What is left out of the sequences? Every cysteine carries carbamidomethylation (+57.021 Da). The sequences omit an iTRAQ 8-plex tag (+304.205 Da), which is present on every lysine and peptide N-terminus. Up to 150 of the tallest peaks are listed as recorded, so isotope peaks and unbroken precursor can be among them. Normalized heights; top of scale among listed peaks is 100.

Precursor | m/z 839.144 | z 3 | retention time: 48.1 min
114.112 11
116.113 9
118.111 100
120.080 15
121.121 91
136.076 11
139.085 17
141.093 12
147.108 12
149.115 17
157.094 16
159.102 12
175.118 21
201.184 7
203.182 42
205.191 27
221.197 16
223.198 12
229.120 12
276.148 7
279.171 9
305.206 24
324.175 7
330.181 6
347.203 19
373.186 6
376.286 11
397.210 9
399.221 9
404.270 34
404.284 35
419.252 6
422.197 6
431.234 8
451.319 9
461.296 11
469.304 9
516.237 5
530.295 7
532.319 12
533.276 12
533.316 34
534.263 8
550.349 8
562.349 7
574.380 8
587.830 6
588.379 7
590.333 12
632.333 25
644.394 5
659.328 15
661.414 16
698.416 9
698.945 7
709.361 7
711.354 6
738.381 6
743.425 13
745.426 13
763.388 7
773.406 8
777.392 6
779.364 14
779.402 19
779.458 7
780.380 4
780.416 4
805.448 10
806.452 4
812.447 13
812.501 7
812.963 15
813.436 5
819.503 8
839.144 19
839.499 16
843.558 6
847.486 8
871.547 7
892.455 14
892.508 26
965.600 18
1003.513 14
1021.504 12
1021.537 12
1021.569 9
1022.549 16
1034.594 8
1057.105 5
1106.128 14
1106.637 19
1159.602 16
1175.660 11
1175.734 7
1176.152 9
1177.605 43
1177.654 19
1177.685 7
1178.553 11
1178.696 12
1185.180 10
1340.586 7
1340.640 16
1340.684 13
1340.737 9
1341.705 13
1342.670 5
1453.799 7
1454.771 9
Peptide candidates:
1) VEKPLYGVELFVGETAR (0.99)
Modifications: only the fixed ones; Chemical formula: C102[13C]14H187N27[15N]2O32; Monoisotopic mass: 2514.4307 Da; Matched intensity: 40%; Backbone bonds with an ion: 12 of 16; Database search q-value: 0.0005; Observed mass: 2514.410 Da
Labelled peaks:
114.11	reporter ion
116.11	reporter ion
118.11	reporter ion
121.12	reporter ion
136.08	immonium Y
175.12	y1
330.18	y3-NH3
347.20	y3
376.29	a1
399.22	GVEL internal
404.28	b1
516.24	y5-NH3
530.30	PLYGV internal
533.28	y5
533.32	b2
588.38	b5 2+
632.33	y6
661.41	b6-NH3 2+
698.42	b7 2+
779.40	y7
839.14	parent 3+
965.60	b3
1003.51	y9-H2O
1021.54	y9
1159.60	y11-H2O
1175.73	b5
1177.61	y11
1340.68	y12

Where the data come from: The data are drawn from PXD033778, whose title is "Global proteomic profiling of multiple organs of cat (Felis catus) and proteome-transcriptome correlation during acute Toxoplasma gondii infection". The sample under study is from Felis catus. Digestion: trypsin. The measurements were made on TripleTOF 5600.